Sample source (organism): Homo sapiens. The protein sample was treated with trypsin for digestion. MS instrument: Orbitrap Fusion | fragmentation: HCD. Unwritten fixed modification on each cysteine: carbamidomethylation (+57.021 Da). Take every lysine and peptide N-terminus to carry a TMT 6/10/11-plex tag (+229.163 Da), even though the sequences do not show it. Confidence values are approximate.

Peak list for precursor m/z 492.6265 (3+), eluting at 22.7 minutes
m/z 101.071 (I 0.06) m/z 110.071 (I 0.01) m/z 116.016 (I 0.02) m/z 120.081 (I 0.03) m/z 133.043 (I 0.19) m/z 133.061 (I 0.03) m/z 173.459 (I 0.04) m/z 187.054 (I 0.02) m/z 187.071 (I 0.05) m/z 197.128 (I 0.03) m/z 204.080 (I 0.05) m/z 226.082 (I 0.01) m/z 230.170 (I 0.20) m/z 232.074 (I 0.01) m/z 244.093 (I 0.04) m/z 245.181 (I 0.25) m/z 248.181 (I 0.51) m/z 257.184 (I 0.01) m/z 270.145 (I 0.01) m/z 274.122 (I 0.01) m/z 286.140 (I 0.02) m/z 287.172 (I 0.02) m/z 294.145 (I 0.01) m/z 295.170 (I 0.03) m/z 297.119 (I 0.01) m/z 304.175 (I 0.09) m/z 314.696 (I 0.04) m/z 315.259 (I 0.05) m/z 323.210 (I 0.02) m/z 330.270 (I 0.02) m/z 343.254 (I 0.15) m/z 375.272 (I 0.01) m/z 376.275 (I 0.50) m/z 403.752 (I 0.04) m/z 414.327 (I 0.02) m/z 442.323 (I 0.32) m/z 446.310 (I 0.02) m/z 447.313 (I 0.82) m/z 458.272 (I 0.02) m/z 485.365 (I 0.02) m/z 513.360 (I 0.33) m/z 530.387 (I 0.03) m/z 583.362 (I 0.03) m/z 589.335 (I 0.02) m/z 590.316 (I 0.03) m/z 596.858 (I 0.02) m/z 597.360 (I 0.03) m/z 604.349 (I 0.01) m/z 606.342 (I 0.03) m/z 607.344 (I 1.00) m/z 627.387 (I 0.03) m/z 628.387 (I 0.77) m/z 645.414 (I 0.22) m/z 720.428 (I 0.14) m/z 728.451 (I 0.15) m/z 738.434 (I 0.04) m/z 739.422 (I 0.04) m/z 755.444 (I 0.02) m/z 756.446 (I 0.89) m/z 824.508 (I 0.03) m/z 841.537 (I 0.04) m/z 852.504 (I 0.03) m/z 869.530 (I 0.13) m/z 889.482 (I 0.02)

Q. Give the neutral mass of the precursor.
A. M = (m/z − 1.00728) × 3 = 1474.858 Da.

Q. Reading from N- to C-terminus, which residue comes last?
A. That is lysine (K).

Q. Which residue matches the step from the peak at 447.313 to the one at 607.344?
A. Gap of 160.031 observed, consistent with residue mass 160.031 for cysteine (C) with carbamidomethylation.

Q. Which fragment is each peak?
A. y1 at 376.275, y2 at 447.313, y3 at 607.344, y3++ at 304.175, y4 at 720.428, b1 at 343.254, b2 at 442.323, b3 at 513.360, b4 at 628.387, b5 at 756.446, b6 at 869.530, y3-H2O at 589.335, y3-NH3 at 590.316, b5-H2O at 738.434, b5-NH3 at 739.422, b6-NH3 at 852.504, a1 at 315.259, a2 at 414.327, a3 at 485.365, a5 at 728.451, a6 at 841.537, int AD at 187.071, int CA-CO at 204.080, int CA at 232.074, int DQ at 244.093, int LC at 274.122, int VAD at 286.140, imm. Q at 101.071, imm. C(cam) at 133.043, whole tag at 230.170

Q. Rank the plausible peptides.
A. IVADQLCAK
Conf.: confident

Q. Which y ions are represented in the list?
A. y1, y2, y3 and y4.

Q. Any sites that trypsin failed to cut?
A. There are none.

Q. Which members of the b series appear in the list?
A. b1, b2, b3, b4, b5 and b6.

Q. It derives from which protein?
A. IST1 homolog (IST1, P53990), residues 119 to 127.